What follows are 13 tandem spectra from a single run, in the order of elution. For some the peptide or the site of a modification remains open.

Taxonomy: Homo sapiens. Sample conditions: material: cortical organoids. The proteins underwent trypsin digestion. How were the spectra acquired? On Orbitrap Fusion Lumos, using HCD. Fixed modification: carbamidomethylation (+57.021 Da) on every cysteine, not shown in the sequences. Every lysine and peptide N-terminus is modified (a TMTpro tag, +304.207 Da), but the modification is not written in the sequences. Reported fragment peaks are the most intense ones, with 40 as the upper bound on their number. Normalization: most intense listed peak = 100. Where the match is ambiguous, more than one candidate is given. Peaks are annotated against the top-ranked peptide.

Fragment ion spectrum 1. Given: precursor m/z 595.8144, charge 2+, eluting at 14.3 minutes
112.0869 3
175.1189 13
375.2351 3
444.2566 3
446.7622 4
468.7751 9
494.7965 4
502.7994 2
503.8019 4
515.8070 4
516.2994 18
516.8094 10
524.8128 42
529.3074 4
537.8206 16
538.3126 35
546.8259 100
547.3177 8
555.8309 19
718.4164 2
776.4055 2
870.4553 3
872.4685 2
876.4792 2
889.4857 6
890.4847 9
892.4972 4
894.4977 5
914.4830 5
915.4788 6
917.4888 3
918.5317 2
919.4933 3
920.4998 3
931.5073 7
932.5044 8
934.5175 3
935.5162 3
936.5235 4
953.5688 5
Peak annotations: 112.0869 = imm R-NH3 | 175.1189 = y1 | 375.2351 = y3 | 444.2566 = y4-H3PO4 | 546.8259 = precursor-H3PO4++ | 718.4164 = b4-H3PO4 | 915.4788 = b5 | 918.5317 = b6-H3PO4
ID: SRTS(ph)VTR
Match confidence: 0.70
Competing matches: S(ph)RTSVTR [0.20]; SRT(ph)SVTR [0.05]

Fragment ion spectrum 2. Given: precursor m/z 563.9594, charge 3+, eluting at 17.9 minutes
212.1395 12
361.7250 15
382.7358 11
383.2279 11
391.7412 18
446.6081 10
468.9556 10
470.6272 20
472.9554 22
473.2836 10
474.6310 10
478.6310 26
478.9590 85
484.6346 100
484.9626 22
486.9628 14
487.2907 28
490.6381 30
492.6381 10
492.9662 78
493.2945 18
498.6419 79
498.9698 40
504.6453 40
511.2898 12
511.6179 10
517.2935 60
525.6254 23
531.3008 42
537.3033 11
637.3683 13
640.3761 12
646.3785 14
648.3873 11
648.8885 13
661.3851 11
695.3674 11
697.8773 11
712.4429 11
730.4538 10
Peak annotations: 382.7358 = y6-H3PO4++ | 531.3008 = precursor-H3PO4+++ | 730.4538 = b4-H3PO4
ID: RLSS(ph)PRT(ph)RPR
Match confidence: 0.45
Competing matches: RLS(ph)S(ph)PRTRPR [0.10]

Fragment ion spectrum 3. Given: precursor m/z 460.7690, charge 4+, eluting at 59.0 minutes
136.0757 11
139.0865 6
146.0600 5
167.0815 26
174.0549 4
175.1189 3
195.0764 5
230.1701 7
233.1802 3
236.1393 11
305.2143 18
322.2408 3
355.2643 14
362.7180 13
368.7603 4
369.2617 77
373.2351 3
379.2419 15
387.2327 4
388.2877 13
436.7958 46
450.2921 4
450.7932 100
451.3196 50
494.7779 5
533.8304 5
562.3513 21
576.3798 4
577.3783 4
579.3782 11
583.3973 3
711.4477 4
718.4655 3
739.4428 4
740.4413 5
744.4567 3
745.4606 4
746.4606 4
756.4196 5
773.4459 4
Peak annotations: 136.0757 = imm Y | 305.2143 = tag ion | 369.2617 = b1++ | 373.2351 = y4-H3PO4++ | 450.7932 = b2++ | 451.3196 = y1 | 533.8304 = b4-H3PO4++ | 562.3513 = y2-NH3 | 579.3782 = y2 | 745.4606 = y4-H3PO4
ID: KYPS(ph)PQK
Match confidence: 0.99

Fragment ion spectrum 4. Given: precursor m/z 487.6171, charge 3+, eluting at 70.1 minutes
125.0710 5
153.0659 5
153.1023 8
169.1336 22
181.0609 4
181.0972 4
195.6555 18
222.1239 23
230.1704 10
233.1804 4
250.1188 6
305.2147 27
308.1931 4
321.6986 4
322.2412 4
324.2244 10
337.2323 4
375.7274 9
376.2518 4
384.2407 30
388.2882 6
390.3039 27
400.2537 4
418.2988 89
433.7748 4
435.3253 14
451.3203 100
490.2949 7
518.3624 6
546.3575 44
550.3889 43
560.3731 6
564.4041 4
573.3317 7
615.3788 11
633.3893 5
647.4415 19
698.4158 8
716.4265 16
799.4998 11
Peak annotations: 305.2147 = tag ion | 324.2244 = y3++ | 390.3039 = a1 | 418.2988 = b1 | 451.3203 = y1 | 518.3624 = a2 | 546.3575 = b2 | 550.3889 = y2 | 615.3788 = b3-H2O | 633.3893 = b3 | 647.4415 = y3 | 716.4265 = b4-H3PO4
ID: IQST(ph)PVK
Match confidence: 0.90
Competing matches: IQS(ph)TPVK [0.10]

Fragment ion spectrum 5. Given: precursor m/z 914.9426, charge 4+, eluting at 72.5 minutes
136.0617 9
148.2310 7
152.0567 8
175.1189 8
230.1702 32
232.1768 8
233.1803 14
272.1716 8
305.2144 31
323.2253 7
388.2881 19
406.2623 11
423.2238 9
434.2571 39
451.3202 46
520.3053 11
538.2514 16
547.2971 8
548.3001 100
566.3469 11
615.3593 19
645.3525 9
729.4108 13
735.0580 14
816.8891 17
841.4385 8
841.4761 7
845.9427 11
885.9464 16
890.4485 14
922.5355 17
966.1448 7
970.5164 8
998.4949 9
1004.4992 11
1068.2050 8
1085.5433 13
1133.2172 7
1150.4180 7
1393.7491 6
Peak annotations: 305.2144 = tag ion | 406.2623 = a1 | 423.2238 = int PPVE | 434.2571 = b1 | 451.3202 = y1 | 520.3053 = a2 | 538.2514 = int PPVED | 548.3001 = b2 | 566.3469 = y2 | 615.3593 = y10+++ | 645.3525 = b3 | 729.4108 = y3 | 735.0580 = y13+++ | 841.4761 = b5 | 890.4485 = precursor-H3PO4++++ | 922.5355 = y10++ | 970.5164 = b6 | 1085.5433 = b7 | 1393.7491 = y9-H2O
ID: ENPPVEDSS(ph)DEDDKRNQGNLYDK
Match confidence: 0.60
Competing matches: ENPPVEDS(ph)SDEDDKRNQGNLYDK [0.40]

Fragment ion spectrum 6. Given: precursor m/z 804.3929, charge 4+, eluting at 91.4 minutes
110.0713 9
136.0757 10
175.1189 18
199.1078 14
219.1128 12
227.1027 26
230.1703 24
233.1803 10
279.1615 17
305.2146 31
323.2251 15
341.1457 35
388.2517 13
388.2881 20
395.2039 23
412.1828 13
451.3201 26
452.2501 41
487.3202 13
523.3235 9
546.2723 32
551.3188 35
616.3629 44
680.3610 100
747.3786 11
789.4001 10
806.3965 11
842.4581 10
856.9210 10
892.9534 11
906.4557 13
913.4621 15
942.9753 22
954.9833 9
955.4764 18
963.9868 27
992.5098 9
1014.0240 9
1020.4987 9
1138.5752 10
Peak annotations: 136.0757 = imm Y | 175.1189 = y1 | 199.1078 = int TP | 227.1027 = int EP | 279.1615 = y4++ | 305.2146 = tag ion | 341.1457 = int PEN | 395.2039 = y6-H3PO4++ | 412.1828 = int PENA | 452.2501 = b1 | 487.3202 = b2-CH4SO | 523.3235 = a2 | 551.3188 = b2 | 616.3629 = b3-CH4SO | 680.3610 = b3 | 789.4001 = y6-H3PO4 | 806.3965 = y13-H3PO4++ | 842.4581 = b5-CH4SO | 856.9210 = y14-H3PO4++ | 906.4557 = b5 | 913.4621 = y15-H3PO4++ | 963.9868 = y16-H3PO4++ | 992.5098 = a6 | 1020.4987 = b6
ID: M(ox)VEPENAVTITPLRPEDDYS(ph)PRER
Match confidence: 0.99

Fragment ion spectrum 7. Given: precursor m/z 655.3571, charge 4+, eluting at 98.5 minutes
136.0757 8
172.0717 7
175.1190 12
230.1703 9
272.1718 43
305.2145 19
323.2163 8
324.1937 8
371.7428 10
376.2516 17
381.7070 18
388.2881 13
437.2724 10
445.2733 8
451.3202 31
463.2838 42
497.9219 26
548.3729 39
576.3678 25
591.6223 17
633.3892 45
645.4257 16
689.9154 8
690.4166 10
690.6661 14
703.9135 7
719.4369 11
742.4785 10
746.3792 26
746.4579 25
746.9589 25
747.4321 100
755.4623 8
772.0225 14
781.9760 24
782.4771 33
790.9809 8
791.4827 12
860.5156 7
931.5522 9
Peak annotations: 172.0717 = int GN | 175.1190 = y1 | 272.1718 = y2 | 305.2145 = tag ion | 376.2516 = b1 | 445.2733 = b2-H2O | 463.2838 = b2 | 548.3729 = a3 | 576.3678 = b3 | 633.3892 = b4 | 719.4369 = a5 | 747.4321 = b5 | 860.5156 = b6 | 931.5522 = b7
ID: ASIGNIALS(ph)PSPVRKS(ph)PR
Match confidence: 0.50
Competing matches: ASIGNIALSPS(ph)PVRKS(ph)PR [0.40]; ASIGNIALS(ph)PS(ph)PVRKSPR [0.05]

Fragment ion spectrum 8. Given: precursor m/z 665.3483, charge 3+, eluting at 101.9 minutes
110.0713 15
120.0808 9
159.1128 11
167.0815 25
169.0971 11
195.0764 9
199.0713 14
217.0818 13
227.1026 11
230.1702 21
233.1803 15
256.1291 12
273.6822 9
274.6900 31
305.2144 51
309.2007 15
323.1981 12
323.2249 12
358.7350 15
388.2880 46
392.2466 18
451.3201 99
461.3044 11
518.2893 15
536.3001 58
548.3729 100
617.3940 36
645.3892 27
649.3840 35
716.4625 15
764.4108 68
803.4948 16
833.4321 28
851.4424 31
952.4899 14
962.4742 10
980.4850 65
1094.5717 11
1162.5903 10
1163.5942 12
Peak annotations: 199.0713 = int SE-H2O | 217.0818 = int SE | 274.6900 = y2++ | 305.2144 = tag ion | 309.2007 = y3-H3PO4++ | 358.7350 = y4-H3PO4++ | 392.2466 = b1 | 451.3201 = y1 | 518.2893 = b3-H2O | 536.3001 = b3 | 548.3729 = y2 | 617.3940 = y3-H3PO4 | 649.3840 = b4 | 716.4625 = y4-H3PO4 | 764.4108 = b5 | 803.4948 = y5-H3PO4 | 833.4321 = b6-H2O | 851.4424 = b6 | 952.4899 = a7 | 962.4742 = b7-H2O | 980.4850 = b7 | 1162.5903 = b9-H2O | 1163.5942 = b9-H2O iso1
ID: SGSLDSELSVS(ph)PK
Match confidence: 0.99

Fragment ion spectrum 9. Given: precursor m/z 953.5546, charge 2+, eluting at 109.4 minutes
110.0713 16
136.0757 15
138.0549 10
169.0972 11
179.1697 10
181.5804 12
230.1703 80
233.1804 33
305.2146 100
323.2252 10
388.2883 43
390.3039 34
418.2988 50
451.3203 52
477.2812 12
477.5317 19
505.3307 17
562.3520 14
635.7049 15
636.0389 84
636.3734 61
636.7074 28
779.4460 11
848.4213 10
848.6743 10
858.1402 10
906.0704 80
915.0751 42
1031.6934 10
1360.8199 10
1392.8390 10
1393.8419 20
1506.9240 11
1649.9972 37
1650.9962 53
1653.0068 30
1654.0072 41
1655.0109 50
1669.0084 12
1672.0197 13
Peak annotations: 305.2146 = tag ion | 390.3039 = a1 | 418.2988 = b1 | 451.3203 = y1 | 505.3307 = b2 | 562.3520 = b3
ID: LSGFS(ph)FKK
Match confidence: 0.90

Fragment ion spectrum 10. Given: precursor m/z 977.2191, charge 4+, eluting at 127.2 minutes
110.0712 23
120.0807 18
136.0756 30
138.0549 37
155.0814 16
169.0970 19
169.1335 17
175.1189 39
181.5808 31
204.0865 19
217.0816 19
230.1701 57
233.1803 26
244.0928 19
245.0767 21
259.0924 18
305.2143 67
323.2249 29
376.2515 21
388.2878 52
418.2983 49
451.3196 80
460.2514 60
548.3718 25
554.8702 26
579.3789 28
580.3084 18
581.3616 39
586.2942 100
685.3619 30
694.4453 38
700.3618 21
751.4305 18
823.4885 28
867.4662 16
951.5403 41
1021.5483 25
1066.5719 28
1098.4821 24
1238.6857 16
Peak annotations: 136.0756 = imm Y | 175.1189 = y1 | 305.2143 = tag ion | 418.2983 = b1 | 460.2514 = y4 | 581.3616 = b2 | 586.2942 = y6-H3PO4 | 685.3619 = y7-H3PO4 | 694.4453 = b3 | 823.4885 = b4 | 1021.5483 = b12++ | 1066.5719 = b6
ID: IYLEENPEKSETIQDTDTQS(ph)LVGS(ph)PSTR
Match confidence: 0.45
Competing matches: IYLEENPEKSETIQDTDT(ph)QSLVGS(ph)PSTR [0.25]; IYLEENPEKSETIQDT(ph)DTQSLVGS(ph)PSTR [0.15]

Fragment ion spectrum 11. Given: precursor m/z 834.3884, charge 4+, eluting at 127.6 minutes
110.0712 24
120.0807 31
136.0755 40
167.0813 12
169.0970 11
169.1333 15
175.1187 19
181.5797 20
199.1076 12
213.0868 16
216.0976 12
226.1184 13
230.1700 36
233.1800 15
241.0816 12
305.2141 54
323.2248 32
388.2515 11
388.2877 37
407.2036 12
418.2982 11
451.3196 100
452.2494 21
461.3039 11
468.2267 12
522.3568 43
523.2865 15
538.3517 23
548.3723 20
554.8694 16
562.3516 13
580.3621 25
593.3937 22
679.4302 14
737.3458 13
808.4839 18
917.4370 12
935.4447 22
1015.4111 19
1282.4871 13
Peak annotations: 120.0807 = imm F | 305.2141 = tag ion | 451.3196 = y1 | 452.2494 = b1 | 522.3568 = y2 | 593.3937 = y3 | 737.3458 = b4-H3PO4 | 808.4839 = y5 | 935.4447 = b6-H3PO4 | 1015.4111 = b6-H2O
ID: M(ox)SES(ph)PTPCSGSSFEETEALVNTAAK
Match confidence: 0.75
Competing matches: M(ox)S(ph)ESPTPCSGSSFEETEALVNTAAK [0.10]

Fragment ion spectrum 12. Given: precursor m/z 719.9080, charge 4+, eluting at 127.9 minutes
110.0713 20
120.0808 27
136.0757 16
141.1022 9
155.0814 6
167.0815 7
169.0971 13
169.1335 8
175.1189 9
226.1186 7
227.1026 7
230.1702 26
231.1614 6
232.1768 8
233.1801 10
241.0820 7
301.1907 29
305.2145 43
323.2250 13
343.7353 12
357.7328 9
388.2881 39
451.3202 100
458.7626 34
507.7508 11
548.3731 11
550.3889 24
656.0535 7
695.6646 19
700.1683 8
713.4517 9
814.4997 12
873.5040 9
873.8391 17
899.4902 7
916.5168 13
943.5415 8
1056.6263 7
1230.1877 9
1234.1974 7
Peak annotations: 120.0808 = imm F | 136.0757 = imm Y | 231.1614 = b1++ | 301.1907 = b3-H3PO4++ | 305.2145 = tag ion | 357.7328 = b4-H3PO4++ | 451.3202 = y1 | 458.7626 = b6-H3PO4++ | 507.7508 = b6++ | 550.3889 = y2 | 713.4517 = y3 | 814.4997 = y4 | 916.5168 = b6-H3PO4 | 943.5415 = y5 | 1056.6263 = y6
ID: RAS(ph)LSDIGFGKLETYVK
Match confidence: 0.99

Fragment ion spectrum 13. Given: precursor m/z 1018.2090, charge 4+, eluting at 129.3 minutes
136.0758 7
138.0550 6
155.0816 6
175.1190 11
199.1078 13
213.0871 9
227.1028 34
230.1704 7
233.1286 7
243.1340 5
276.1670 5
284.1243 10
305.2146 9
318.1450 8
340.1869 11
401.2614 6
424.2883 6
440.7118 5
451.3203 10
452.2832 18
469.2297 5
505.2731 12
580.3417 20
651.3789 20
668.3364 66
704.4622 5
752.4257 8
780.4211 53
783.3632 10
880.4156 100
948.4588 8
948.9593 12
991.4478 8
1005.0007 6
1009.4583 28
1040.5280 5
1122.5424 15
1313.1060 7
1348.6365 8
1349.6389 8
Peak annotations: 136.0758 = imm Y | 155.0816 = int GP | 175.1190 = y1 | 199.1078 = int EP-CO | 213.0871 = int PD | 227.1028 = int EP | 243.1340 = int LE | 276.1670 = y2 | 284.1243 = int GPE | 305.2146 = tag ion | 318.1450 = int PYG | 340.1869 = int PEL | 424.2883 = a1 | 440.7118 = y8++ | 452.2832 = b1 | 469.2297 = int PELE | 505.2731 = y5 | 580.3417 = b2 | 651.3789 = b3 | 668.3364 = y6 | 752.4257 = a4 | 780.4211 = b4 | 783.3632 = y7 | 880.4156 = y8 | 948.4588 = b14-H3PO4++ | 948.9593 = b14-H3PO4++ iso1 | 991.4478 = y9-H2O | 1005.0007 = b15-H3PO4++ | 1009.4583 = y9 | 1040.5280 = b6 | 1122.5424 = y10 | 1348.6365 = y12 | 1349.6389 = y12 iso1
ID: FQAEPYGLEDDTRS(ph)LAADDEGGPELEPDYGTATR
Match confidence: 0.50
Competing matches: FQAEPYGLEDDT(ph)RSLAADDEGGPELEPDYGTATR [0.35]